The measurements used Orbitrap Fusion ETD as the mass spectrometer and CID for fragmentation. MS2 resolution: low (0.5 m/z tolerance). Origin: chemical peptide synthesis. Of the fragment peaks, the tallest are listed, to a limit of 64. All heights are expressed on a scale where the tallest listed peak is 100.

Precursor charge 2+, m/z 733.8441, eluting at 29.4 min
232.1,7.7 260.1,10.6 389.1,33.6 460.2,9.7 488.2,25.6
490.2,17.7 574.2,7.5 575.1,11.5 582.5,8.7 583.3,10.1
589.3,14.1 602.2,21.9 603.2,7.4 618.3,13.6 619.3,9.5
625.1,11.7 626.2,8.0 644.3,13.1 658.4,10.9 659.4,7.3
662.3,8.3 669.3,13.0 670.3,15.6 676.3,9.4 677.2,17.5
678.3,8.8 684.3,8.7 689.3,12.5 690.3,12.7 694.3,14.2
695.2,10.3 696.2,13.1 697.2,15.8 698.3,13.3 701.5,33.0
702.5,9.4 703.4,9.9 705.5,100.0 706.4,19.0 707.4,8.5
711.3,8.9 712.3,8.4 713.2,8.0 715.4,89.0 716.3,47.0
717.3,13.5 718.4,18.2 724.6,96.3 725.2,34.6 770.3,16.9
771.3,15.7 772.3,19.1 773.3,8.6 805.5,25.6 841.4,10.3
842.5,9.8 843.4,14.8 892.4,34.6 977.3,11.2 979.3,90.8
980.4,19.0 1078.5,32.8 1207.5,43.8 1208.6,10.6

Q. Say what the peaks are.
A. 490.2 (y4+), 589.3 (y5+ +V), 718.4 (y6+ +E), 805.5 (y7+ +S), 892.4 (y8+ +S), 979.3 (y9+ +S), 1078.5 (y10+ +V), 684.3 (y12++ +EC(cam)), 389.1 (b3+ +VEC(cam)), 488.2 (b4+ +V), 575.1 (b5+ +S), 662.3 (b6+ +S), 977.3 (b9+ +SEV), 644.3 (b6-H2O+), 460.2 (a4+), 724.6 (precursor-H2O++), 980.4 (y9+ isotope)

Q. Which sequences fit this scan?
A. VEC(cam)VSSSEVDSLR
Reliability: near certain